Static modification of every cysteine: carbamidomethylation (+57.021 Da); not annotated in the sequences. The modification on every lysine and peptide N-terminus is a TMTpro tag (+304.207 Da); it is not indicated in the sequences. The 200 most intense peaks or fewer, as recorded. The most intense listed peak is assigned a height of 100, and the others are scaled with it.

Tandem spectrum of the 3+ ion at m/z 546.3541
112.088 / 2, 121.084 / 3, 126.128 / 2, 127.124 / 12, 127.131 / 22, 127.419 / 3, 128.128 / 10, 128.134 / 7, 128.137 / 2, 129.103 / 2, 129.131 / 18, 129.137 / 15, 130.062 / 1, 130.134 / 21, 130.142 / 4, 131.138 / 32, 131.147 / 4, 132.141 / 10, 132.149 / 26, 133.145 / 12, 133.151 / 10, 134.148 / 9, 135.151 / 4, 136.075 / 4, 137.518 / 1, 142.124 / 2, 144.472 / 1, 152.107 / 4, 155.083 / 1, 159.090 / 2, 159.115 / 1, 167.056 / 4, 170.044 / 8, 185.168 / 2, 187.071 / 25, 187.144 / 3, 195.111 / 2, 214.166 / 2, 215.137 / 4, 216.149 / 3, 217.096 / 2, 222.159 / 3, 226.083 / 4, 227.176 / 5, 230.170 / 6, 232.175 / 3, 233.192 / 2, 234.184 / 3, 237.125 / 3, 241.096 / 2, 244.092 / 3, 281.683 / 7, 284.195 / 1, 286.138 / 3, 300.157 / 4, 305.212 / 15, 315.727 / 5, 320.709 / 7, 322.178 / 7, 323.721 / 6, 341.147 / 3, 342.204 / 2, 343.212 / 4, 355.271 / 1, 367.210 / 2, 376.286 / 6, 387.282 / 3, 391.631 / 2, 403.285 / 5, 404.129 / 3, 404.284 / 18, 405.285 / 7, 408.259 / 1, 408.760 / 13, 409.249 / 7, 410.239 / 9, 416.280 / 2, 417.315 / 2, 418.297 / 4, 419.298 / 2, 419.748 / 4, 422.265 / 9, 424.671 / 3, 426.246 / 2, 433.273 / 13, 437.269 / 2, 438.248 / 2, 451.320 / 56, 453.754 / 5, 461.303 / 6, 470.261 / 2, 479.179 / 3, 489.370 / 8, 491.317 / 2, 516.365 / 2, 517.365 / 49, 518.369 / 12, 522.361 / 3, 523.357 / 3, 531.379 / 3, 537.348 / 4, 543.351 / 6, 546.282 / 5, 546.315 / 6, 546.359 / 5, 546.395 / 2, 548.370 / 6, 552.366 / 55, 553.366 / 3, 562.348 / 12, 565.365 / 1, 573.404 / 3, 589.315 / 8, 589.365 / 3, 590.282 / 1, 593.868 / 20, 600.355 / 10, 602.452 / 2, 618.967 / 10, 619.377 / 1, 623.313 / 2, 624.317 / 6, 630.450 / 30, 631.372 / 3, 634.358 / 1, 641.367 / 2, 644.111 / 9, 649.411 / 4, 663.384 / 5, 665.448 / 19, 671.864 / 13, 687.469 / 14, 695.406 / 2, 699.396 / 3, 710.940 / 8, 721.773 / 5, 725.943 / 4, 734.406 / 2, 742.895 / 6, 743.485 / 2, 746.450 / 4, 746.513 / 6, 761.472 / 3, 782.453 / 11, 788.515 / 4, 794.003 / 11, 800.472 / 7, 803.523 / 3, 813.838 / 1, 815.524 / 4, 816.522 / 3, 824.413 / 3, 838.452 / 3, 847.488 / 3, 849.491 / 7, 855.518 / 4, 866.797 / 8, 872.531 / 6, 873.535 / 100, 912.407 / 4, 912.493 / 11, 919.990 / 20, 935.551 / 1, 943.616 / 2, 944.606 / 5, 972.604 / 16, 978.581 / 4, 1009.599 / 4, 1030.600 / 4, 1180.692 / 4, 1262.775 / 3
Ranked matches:
1. VLLGEGVLTK (prob. 0.80)
2. VLIGEGVLTK (prob. 0.15)
Leucine and isoleucine cannot be told apart here.
Neutral mass: 1636.040 Da
Fragment ions (top candidate): 126.128 -> reporter, 127.124 -> reporter, 127.131 -> reporter, 128.128 -> reporter, 128.134 -> reporter, 128.137 -> reporter, 129.131 -> reporter, 129.137 -> reporter, 130.134 -> reporter, 130.142 -> reporter, 131.138 -> reporter, 131.147 -> reporter, 132.141 -> reporter, 132.149 -> reporter, 133.145 -> reporter, 133.151 -> reporter, 134.148 -> reporter, 135.151 -> reporter, 187.071 -> GE internal, 187.144 -> LT-CO internal, 215.137 -> LT internal, 226.083 -> GEG-H2O internal, 227.176 -> LL internal, 244.092 -> GEG internal, 284.195 -> LLG internal, 286.138 -> EGV internal, 300.157 -> LGE internal, 305.212 -> intact tag, 376.286 -> a1, 404.284 -> b1, 405.285 -> b1+i, 451.320 -> y1, 489.370 -> a2, 517.365 -> b2, 518.369 -> b2+i, 552.366 -> y2, 553.366 -> y2+i, 602.452 -> a3, 630.450 -> b3, 665.448 -> y3, 687.469 -> b4, 746.513 -> y4-H2O, 803.523 -> y5-H2O, 855.518 -> b6-H2O, 873.535 -> b6, 944.606 -> a7, 972.604 -> b7

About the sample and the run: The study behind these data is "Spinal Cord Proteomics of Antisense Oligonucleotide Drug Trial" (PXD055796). In terms of species, the sample is from Homo sapiens. Experimental condition: run type: fraction series; material: spinal cord tissue; extract: high-pH reversed-phase peptide fraction; fraction: 24. Proteolytic enzyme: trypsin. Fragmentation: HCD; instrument: Orbitrap Astral.